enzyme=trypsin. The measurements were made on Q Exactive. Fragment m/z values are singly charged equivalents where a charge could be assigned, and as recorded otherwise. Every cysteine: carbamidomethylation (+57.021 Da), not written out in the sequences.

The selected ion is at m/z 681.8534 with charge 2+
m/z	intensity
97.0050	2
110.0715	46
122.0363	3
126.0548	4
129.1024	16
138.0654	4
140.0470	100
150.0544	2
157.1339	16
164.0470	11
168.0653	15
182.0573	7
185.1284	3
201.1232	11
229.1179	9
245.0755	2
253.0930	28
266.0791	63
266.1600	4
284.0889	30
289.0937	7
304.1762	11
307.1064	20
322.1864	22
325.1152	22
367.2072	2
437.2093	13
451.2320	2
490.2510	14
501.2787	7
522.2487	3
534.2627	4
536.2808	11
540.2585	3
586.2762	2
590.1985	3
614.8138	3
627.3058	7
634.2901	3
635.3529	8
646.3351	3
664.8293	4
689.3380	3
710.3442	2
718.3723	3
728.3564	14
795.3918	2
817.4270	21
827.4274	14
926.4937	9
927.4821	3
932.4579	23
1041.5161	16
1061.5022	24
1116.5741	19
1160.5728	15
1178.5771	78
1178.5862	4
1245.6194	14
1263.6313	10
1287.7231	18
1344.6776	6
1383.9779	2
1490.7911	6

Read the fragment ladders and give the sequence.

The precursor is at m/z 681.8534, its charge is 2+, and its neutral mass is 1361.692 Da.

y series, C-terminal residue first, counted from water plus a proton (19.018):
y? 490.2510: +471.2332 = a gap, left open
y? 627.3058: +137.0548 = H
y? 728.3564: +101.0506 = T
y? 827.4274: +99.0710 = V
y? 926.4937: +99.0663 = V
y? 1041.5161: +115.0224 = D
y? 1178.5771: +137.0610 = H
Going from the last y ion to the whole peptide (MH+): 184.12 = a gap that could be A + L/I

b series, reading in from the N-terminus, initial value a proton (1.007):
b2 185.1284: +184.1211 = a gap that could be A + L/I
b3 322.1864: +137.0580 = H
b4 437.2093: +115.0229 = D
b5 536.2808: +99.0715 = V
b6 635.3529: +99.0721 = V
b? 1116.5741: +481.2212 = a gap, left open
b? 1245.6194: +129.0453 = E
Mass difference, last b ion to MH+ minus H2O: 99.07 = V

Between the cleavages of b 1116.5741 and y 490.2510, by the precursor mass: 243.12 = a gap that could be D + K, or G + W, or R + S

These singly charged ions give only part of the sequence: (184.1211 Da)HDVVTH(243.12 Da)EV.

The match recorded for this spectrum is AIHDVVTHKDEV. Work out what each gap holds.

The gap of 184.1211 is AI, calculated 184.121.
The gap of 243.12 is KD, calculated 243.122.
Peptide mass: 1361.694 Da (calculated).

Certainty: almost certain
Fragment matches:
mz,ion
110.0715,Imm-H
157.1339,a2
185.1284,b2
201.1232,VT internal
229.1179,y2-H2O
245.0755,DE internal
253.0930,HD internal
266.1600,HK internal
304.1762,b3-H2O
322.1864,b3
367.2072,THK internal
437.2093,b4
451.2320,HDVV internal
490.2510,y4
501.2787,b9(2+)
536.2808,b5
627.3058,y5
635.3529,b6
646.3351,y11(2+)
710.3442,y6-H2O
728.3564,y6
827.4274,y7
926.4937,y8
1041.5161,y9
1116.5741,b10
1160.5728,y10-H2O
1178.5771,y10
1245.6194,b11